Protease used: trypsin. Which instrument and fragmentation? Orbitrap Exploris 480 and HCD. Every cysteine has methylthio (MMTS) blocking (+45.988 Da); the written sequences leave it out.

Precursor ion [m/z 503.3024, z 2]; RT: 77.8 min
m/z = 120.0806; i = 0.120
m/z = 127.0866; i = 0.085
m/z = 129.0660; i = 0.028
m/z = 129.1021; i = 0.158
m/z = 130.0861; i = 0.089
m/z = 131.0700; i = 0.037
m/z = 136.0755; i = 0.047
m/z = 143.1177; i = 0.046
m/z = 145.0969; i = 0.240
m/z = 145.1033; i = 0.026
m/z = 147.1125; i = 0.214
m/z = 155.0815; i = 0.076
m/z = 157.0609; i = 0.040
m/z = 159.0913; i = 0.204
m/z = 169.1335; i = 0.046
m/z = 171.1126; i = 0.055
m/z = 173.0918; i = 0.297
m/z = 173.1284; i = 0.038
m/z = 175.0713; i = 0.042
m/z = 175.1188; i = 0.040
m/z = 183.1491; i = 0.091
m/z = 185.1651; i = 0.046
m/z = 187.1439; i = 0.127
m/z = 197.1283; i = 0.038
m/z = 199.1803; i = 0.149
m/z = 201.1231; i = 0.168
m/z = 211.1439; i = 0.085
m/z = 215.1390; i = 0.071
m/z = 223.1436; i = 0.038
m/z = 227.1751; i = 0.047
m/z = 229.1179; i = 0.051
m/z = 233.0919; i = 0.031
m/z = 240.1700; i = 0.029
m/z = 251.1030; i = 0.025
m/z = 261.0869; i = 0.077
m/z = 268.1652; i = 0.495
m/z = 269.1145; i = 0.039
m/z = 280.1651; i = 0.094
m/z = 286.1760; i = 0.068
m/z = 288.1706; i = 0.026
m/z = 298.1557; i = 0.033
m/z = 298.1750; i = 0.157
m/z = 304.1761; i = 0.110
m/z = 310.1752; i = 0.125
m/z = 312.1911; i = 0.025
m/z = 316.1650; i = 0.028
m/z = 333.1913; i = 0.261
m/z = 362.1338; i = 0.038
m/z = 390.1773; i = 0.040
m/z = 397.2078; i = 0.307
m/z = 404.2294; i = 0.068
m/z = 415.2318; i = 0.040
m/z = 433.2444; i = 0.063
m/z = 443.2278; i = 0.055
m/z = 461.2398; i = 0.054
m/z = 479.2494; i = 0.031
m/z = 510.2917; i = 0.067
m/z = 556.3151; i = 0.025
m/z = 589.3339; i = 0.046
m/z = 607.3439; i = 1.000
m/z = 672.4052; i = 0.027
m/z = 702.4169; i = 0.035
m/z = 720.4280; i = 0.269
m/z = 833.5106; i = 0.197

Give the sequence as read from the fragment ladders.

For the precursor at m/z 503.3024 in charge state 2+, the neutral mass is 1004.590 Da.

y ions: C-terminus first, starting mass water plus a proton (19.018):
y1 147.1125: +128.0947 = K
y2 310.1752: +163.0627 = Y
y3 397.2078: +87.0326 = S
y4 510.2917: +113.0839 = L/I
y5 607.3439: +97.0522 = P
y6 720.4280: +113.0841 = L/I
y7 833.5106: +113.0826 = L/I
Going from the last y ion to the whole peptide (MH+): 172.09 = a gap that could be A + T

With a proton (1.007) as the starting point, the b ladder from the N-terminus reads:
b2 173.0918: +172.0845 = a gap that could be A + T
b3 286.1760: +113.0842 = L/I

These singly charged ions give only part of the sequence: <gap 172.0845>LLPLSYK. L = Leu or Ile.

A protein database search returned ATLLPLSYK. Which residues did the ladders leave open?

- AT: calculated 172.085, observed 172.0845
The peptide's calculated mass is 1004.591 Da.

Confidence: secure
Identified fragments: {"y5": 607.3439, "b3-H2O": 268.1652, "y3": 397.2078, "b2": 173.0918, "y6": 720.4280, "a2": 145.0969, "y1": 147.1125, "y7": 833.5106, "int(LS)": 201.1231, "y1-H2O": 129.1021, "int(PLS)": 298.1750, "int(LL-CO)": 199.1803, "int(TL-CO)": 187.1439, "y2": 310.1752, "y5²⁺": 304.1761, "int(PLS-H2O)": 280.1651, "int(LP-CO)": 183.1491, "y1-NH3": 130.0861, "int(LP)": 211.1439, "b2-H2O": 155.0815, "int(TL)": 215.1390, "b3": 286.1760, "y4": 510.2917, "int(PLSY)": 461.2398, "immonium Y": 136.0755, "int(LL)": 227.1751, "y5-H2O": 589.3339, "int(LS-CO)": 173.1284, "int(TL-H2O)": 197.1283, "y6-H2O": 702.4169, "int(SY-H2O)": 233.0919, "int(SY)": 251.1030}